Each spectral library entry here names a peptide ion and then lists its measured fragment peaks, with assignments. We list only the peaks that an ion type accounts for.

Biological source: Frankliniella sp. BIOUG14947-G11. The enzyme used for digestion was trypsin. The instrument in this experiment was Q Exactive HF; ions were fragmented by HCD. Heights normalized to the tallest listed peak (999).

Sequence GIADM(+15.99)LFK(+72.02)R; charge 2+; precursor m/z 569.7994
120.081=173 <immonium F>
143.118=999 <a2>
171.113=426 <b2>
175.119=232 <y1>
242.150=92 <b3>
334.106=96 <ADM(+15.99) internal>
375.234=181 <y2>
522.302=445 <y3>
635.387=429 <y4>
718.424=147 <y5-CH4SO>
782.423=134 <y5>
833.452=166 <y6-CH4SO>
897.448=294 <y6>
968.487=475 <y7>
P(correct): 90%